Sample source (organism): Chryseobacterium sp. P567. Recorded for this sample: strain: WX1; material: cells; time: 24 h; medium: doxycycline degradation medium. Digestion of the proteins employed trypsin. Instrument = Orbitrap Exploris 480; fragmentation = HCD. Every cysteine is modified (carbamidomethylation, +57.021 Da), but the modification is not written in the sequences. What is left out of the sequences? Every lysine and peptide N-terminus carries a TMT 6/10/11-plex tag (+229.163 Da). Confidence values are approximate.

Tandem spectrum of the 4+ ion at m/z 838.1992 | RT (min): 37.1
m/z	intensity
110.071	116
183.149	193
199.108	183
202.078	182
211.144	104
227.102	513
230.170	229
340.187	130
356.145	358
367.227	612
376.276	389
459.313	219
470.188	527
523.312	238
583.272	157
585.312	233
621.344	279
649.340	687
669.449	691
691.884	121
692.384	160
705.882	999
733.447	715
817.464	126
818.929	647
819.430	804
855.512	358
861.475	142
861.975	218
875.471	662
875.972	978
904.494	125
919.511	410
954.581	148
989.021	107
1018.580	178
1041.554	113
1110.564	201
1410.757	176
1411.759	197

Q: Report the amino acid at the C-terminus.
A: K, lysine.

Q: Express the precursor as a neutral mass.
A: Taking the proton mass 1.00728 off the m/z and then multiplying by 4 gives 3348.768 Da.

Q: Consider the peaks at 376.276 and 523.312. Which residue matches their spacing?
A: The interval measures 147.036 and matches methionine (M) with oxidation, residue mass 147.035.

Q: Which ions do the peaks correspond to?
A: 110.07 -> imm H, 183.15 -> LP-CO internal, 199.11 -> PE-CO internal, 211.14 -> LP internal, 227.10 -> PE internal, 230.17 -> intact tag, 340.19 -> LPE internal, 356.15 -> PEE internal, 367.23 -> y4++, 376.28 -> y1+, 459.31 -> y2-CH4SO+, 470.19 -> PEEN internal, 523.31 -> y2+, 583.27 -> PEENI internal, 585.31 -> b8++, 621.34 -> b3+, 649.34 -> b9++, 669.45 -> y4-CH4SO+, 705.88 -> b10++, 733.45 -> y4+, 817.46 -> b5+, 818.93 -> b12++, 819.43 -> b12++ isotope, 855.51 -> y6-CH4SO+, 875.47 -> b13++, 875.97 -> b13++ isotope, 904.49 -> b6+, 919.51 -> y6+, 954.58 -> y7-CH4SO+, 1018.58 -> y7+, 1041.55 -> b7+, 1410.76 -> b10+, 1411.76 -> b10+ isotope

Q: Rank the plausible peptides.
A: {"EYVPVSHQQLPEIPEENIVGEPLM[Oxidation]K": "secure"}

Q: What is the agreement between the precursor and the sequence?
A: The calculated m/z is 838.1993, so the error is -0.1 ppm.

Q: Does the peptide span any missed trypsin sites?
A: None were missed.

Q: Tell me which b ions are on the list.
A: b3, b5, b6, b7, b8, b9, b10, b12 and b13.

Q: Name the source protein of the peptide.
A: mannose-1-phosphate guanylyltransferase (EU348_18925, A0A411DU89, Chryseobacterium indologenes), residues 55 to 79.